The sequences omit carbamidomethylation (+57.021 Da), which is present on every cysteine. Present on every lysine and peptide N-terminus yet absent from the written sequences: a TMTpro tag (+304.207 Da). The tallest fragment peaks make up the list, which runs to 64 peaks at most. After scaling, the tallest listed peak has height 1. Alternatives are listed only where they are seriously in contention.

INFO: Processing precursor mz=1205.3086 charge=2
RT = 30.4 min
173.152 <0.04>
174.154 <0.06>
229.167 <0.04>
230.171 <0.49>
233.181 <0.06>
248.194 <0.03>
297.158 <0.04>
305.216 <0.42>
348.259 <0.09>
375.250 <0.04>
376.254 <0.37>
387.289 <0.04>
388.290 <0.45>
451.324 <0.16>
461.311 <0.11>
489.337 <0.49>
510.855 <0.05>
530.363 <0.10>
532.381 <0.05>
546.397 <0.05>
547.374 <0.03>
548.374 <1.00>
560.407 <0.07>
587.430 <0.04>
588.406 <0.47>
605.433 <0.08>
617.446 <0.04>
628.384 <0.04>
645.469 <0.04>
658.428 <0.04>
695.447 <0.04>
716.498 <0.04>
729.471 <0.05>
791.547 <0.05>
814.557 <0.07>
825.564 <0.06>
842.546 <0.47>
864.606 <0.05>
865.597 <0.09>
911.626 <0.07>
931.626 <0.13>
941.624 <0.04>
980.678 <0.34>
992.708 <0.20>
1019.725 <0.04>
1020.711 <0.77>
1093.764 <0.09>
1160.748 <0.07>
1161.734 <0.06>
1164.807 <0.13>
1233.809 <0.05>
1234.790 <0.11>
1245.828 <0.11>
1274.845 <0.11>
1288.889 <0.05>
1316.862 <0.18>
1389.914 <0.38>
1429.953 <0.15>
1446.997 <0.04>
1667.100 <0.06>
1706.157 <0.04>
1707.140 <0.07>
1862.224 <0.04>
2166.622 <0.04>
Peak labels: {"451.324": "y1", "548.374": "y2", "980.678": "y3", "1093.764": "y4", "1164.807": "y5", "1389.914": "y7", "911.626": "y8(2+)", "376.254": "b1", "489.337": "b2", "588.406": "b3", "1020.711": "b4", "1245.828": "b6", "1316.862": "b7", "1429.953": "b8", "1862.224": "b9", "931.626": "b9(2+)", "530.363": "y2-H2O", "348.259": "a1", "560.407": "a3", "297.158": "internal-PQA", "532.381": "internal-VK", "546.397": "internal-IK", "645.469": "internal-LVK", "658.428": "internal-KPQ", "842.546": "internal-PQAIK", "305.216": "intact tag"}
Putative peptide: ALVKPQAIKPK 0.99
PTMs: only the fixed ones | Backbone bonds with an ion: 9 of 10 | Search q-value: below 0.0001 | Neutral mass: 2408.603 Da

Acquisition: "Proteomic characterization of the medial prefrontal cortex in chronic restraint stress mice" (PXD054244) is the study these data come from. Sample origin: Mus musculus. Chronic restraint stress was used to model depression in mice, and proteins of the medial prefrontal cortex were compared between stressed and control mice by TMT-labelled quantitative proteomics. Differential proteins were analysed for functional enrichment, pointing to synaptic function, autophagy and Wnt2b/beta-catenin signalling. Recorded for this sample: material: medial prefrontal cortex. The proteins were cleaved with trypsin. The data come from Orbitrap Fusion Lumos.